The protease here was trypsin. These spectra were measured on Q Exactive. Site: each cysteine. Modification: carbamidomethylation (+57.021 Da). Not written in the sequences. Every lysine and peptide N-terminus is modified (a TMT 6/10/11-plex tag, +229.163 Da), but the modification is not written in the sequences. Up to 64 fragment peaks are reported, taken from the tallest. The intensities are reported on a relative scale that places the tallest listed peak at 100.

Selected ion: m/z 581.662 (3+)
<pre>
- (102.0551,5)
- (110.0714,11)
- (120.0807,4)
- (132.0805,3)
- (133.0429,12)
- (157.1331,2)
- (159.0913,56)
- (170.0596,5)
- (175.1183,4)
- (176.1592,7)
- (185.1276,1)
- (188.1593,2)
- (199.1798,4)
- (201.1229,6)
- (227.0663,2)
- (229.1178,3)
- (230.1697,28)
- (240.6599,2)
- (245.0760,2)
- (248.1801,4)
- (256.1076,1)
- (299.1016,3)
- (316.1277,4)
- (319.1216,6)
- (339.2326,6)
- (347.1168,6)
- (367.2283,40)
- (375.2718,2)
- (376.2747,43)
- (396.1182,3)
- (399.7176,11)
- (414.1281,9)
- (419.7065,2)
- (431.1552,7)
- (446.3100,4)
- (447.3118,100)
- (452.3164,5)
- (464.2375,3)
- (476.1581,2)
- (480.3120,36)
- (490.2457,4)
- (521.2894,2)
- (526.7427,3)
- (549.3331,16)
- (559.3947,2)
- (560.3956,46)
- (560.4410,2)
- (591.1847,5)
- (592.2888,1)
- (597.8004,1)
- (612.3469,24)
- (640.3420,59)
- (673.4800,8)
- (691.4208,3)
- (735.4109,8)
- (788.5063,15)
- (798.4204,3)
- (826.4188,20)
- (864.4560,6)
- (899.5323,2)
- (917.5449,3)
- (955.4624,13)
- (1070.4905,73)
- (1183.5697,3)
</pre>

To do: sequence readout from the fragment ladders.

The precursor ion at m/z 581.662 carries charge 3+, so its neutral mass is 1741.964 Da.

y series, reading in from the C-terminus, initial value water plus a proton (19.018):
y1 376.2747: +357.2569 = K(+229.16)
y2 447.3118: +71.0371 = A
y3 560.3956: +113.0838 = L/I
y4 673.4800: +113.0844 = L/I
y5 788.5063: +115.0263 = D
y6 917.5449: +129.0386 = E
Remaining mass between the last y ion and MH+: 825.43 = an unread stretch

The b ladder begins at 1.007 (a proton) and is read from the N-terminus:
b1 367.2283: +366.2210 = H with the terminal +229.16
b2 480.3120: +113.0837 = L/I
b3 640.3420: +160.0300 = C(+57.02)
b4 826.4188: +186.0768 = W
b5 955.4624: +129.0436 = E
b6 1070.4905: +115.0281 = D
b7 1183.5697: +113.0792 = L/I
Subtracting water and the last b ion from MH+: 541.39 = an unread stretch

HICWEDLLAK matches; calculated mass 1741.959 Da. Note that the steps do not separate L from I.

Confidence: 99%
Explained peaks:
immonium E: 102.0551
immonium H: 110.0714
immonium C(cam): 133.0429
int(LA-28): 157.1331
immonium W: 159.0913
int(LA): 185.1276
int(DL-28): 201.1229
int(ED-18): 227.0663
int(DL): 229.1178
tag ion: 230.1697
b2^2: 240.6599
int(ED): 245.0760
int(WE): 316.1277
int(CW-28): 319.1216
a1: 339.2326
int(CW): 347.1168
b1: 367.2283
y1: 376.2747
int(WED): 431.1552
y2: 447.3118
a2: 452.3164
int(CWE): 476.1581
b2: 480.3120
b6-18^2: 526.7427
y3: 560.3956
int(CWED): 591.1847
b7^2: 592.2888
a3: 612.3469
b3: 640.3420
y4: 673.4800
y5: 788.5063
b4: 826.4188
y6-18: 899.5323
y6: 917.5449
b5: 955.4624
b6: 1070.4905
b7: 1183.5697